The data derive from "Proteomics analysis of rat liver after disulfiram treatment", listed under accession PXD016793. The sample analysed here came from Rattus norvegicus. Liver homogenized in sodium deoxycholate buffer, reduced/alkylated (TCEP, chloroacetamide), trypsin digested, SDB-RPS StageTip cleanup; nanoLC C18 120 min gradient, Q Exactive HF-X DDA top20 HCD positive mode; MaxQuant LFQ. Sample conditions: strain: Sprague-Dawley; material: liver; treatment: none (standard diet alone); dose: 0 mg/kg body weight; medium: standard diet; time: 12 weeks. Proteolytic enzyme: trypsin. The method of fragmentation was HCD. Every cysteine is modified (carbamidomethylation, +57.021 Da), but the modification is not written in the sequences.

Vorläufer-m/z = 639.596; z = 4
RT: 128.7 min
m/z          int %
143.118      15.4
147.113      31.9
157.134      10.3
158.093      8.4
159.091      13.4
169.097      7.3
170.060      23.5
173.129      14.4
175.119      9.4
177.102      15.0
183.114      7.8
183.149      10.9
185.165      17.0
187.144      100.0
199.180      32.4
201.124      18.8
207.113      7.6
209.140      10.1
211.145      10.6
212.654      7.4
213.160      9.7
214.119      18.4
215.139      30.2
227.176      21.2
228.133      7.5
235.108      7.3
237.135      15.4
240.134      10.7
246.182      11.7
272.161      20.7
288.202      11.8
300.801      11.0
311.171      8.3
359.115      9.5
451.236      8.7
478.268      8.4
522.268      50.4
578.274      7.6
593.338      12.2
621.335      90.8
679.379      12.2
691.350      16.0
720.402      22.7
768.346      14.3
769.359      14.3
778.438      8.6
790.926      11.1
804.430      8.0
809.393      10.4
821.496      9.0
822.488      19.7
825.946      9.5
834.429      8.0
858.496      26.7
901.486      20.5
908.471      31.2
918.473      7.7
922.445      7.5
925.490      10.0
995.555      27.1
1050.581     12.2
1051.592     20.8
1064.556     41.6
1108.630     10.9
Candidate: HVVDAVVNAANEDLLHGGGLAGSLVK
P(correct): 90%
Mods: none
Chemical formula: C111H183N33O36
Share of listed intensity explained: 34%
Bond coverage: 11 of 25
Protein match: Poly (ADP-ribose) polymerase family, member 9 (Parp9, A0A8I6AD67)
Precursor neutral mass: 2554.355 Da
Residues the ladder does not order: H1-V2, V3-D4, N8-A9, A10-L14, G17-L24
Peak annotations: 147.11 is y1; 209.14 is a2; 215.14 is y4-NH3(2+); 228.13 is int GGL; 237.14 is b2; 246.18 is y2; 311.17 is b6(2+); 451.24 is b4; 522.27 is b5; 593.34 is a6; 621.34 is b6; 720.40 is b7; 825.95 is y17(2+); 858.50 is y10; 918.47 is y19(2+); 995.56 is y11; 1108.63 is y12